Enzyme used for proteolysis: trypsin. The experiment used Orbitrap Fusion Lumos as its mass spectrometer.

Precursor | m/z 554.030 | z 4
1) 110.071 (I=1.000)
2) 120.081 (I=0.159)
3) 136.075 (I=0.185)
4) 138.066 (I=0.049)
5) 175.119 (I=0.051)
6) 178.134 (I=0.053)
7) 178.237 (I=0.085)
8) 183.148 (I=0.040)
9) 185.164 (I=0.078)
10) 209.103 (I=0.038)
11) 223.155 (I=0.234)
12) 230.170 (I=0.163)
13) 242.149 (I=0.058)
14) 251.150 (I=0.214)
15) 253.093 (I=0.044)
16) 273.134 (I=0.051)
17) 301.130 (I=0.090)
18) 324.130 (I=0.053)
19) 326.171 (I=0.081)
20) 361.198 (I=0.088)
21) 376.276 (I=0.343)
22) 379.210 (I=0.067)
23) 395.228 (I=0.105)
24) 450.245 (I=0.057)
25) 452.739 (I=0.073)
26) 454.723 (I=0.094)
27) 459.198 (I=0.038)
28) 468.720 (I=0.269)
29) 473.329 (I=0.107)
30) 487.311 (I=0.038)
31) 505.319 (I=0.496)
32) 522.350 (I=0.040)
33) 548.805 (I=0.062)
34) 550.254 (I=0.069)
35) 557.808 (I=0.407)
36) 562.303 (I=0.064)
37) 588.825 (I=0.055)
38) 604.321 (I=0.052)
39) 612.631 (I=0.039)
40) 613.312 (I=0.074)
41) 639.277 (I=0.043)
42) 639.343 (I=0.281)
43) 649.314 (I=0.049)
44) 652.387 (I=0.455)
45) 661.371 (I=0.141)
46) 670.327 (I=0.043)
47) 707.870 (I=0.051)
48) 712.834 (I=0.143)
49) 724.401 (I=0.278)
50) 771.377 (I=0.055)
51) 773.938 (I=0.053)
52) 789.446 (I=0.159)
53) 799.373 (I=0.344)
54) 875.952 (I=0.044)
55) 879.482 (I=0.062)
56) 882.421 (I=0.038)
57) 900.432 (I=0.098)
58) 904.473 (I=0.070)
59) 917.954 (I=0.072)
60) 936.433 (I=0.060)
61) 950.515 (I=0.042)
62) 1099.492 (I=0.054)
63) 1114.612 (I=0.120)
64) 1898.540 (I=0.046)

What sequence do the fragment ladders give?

Precursor m/z = 554.030, charge = 4+, neutral mass = 2212.091 Da.

Take water plus a proton (19.018) as the start and read the y series from the C-terminus:
y1 376.276: +357.258 = K(+229.16)
y2 505.319: +129.043 = E
y3 652.387: +147.068 = F
y4 789.446: +137.059 = H
y5 904.473: +115.027 = D
y7 1114.612: +210.139 = possibly L/I + P
Last y ion to MH+: 1098.49 = a gap that this step does not resolve

b ladder from the N-terminus, baseline proton = 1.007:
b2 251.150: +250.143 = possibly H + L/I
b3 379.210: +128.060 = Q
b4 450.245: +71.035 = A
b5 613.312: +163.067 = Y
b6 670.327: +57.015 = G
b7 799.373: +129.046 = E
b8 936.433: +137.060 = H
b9 1099.492: +163.059 = Y

Sequence with mass gaps: [gap 250.143]QAYGEHY[gap 210.139]DHFEK[TMT6plex].

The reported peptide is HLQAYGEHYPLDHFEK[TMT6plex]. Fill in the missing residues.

The gap of 250.143 is HL, calculated 250.143.
The gap of 210.139 is PL, calculated 210.137.
Peptide mass: 2212.090 Da (calculated).

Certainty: confident, 99%
Marked peaks: y1 (376.276), y2 (505.319), y3 (652.387), y4 (789.446), y4^2 (395.228), y5 (904.473), y5^2 (452.739), y7 (1114.612), y7^2 (557.808), y8^2 (639.343), y9^2 (707.870), y13^2 (917.954), b2 (251.150), b3 (379.210), b4 (450.245), b5 (613.312), b6 (670.327), b7 (799.373), b8 (936.433), b8^2 (468.720), b9 (1099.492), b9^2 (550.254), b12^2 (712.834), y2-18 (487.311), y7-18^2 (548.805), b3-18 (361.198), a2 (223.155), a7 (771.377), int. LQ (242.149), int. DH (253.093), int. HY-28 (273.134), int. HY (301.130), int. GEH (324.130), int. PLD (326.171), immonium H (110.071), immonium F (120.081), immonium Y (136.075), intact tag (230.170)